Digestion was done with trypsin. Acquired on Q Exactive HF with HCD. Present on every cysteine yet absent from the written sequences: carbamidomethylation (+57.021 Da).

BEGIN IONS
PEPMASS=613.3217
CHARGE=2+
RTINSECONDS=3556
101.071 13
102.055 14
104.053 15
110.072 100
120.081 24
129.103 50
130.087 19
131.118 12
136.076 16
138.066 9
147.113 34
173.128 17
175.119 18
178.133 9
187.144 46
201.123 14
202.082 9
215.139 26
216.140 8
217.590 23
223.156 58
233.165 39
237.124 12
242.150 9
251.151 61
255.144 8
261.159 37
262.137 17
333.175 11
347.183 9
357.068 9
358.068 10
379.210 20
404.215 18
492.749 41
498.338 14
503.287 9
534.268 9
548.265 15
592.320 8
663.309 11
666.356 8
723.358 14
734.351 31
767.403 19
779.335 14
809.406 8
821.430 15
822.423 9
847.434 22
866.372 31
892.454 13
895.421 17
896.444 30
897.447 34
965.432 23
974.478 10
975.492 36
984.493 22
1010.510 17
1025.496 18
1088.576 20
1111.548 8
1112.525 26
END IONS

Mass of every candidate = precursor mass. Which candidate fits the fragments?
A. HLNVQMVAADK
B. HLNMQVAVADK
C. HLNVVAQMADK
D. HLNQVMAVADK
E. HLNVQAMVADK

A = HLNVQMVAADK. b and y ions matched to peaks: 11 for A, 8 for B, 7 for C, 9 for D and 7 for E.

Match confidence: 99%
Peak assignments: imm(Q) (101.071); imm(M) (104.053); imm(H) (110.072); y1-H2O (129.103); y1-NH3 (130.087); y1 (147.113); a2 (223.156); internal-VAA (242.150); b2 (251.151); y2 (262.137); y3 (333.175); b3-H2O (347.183); y4 (404.215); y5 (503.287); b5 (592.320); b6 (723.358); b7 (822.423); y9 (975.492); y10 (1088.576)